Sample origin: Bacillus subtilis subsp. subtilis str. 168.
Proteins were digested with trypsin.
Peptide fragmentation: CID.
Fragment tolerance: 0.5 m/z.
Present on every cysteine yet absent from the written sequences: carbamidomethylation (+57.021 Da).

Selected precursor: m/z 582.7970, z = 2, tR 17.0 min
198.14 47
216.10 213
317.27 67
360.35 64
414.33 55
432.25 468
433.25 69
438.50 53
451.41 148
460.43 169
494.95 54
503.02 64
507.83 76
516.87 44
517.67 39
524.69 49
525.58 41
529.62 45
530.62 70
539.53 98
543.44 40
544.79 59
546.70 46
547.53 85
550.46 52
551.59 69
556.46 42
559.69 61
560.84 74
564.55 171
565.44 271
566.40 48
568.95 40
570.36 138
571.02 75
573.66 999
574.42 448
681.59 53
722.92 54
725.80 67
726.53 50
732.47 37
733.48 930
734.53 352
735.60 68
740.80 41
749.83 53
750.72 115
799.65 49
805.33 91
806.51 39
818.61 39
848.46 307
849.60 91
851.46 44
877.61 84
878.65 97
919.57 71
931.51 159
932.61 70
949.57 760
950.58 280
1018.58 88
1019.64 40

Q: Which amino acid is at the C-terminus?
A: Lysine, written K.

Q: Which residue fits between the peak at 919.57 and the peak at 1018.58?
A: Measured gap 99.01 versus residue mass 99.07: a match to valine (V).

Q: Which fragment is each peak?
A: b2-H2O at 198.14; b2 at 216.10; b3 at 317.27; y3 at 360.35; b4-H2O at 414.33; b4 at 432.25; b4 isotope at 433.25; b8²⁺ at 460.43; y9²⁺ at 539.53; prec-H2O²⁺ at 573.66; y6 at 733.48; y6 isotope at 734.53; b7 at 805.33; b7 isotope at 806.51; y7 at 848.46; y7 isotope at 849.60; b8 at 919.57; y8-H2O at 931.51; y8 at 949.57; y8 isotope at 950.58; b9 at 1018.58; b9 isotope at 1019.64

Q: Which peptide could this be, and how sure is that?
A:
#1 SKTDPFENVK - 99%

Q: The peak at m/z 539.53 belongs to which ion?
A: The ion observed at m/z 539.53 is y9²⁺. It represents the last 9 residues (KTDPFENVK), charge 2+.